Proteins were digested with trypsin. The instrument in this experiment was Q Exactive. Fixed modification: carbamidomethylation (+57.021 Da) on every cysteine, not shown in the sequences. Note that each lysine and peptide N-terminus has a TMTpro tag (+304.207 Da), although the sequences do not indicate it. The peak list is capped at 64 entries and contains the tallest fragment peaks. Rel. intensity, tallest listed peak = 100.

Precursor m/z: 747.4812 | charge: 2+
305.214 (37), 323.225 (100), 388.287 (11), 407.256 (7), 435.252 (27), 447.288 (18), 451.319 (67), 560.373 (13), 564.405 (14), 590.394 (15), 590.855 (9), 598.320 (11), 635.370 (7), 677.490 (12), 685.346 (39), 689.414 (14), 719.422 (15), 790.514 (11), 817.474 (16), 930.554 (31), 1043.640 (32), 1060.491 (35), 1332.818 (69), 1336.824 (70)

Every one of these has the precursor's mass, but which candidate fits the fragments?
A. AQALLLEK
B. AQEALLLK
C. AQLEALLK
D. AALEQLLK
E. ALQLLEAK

Answer: D
The b and y ion matches total 2 for A, 6 for B, 6 for C, 9 for D and 2 for E.

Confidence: very high
Ions assigned: 305.214 = whole tag; 447.288 = b2; 451.319 = y1; 560.373 = b3; 564.405 = y2; 677.490 = y3; 689.414 = b4; 817.474 = b5; 930.554 = b6; 1043.640 = b7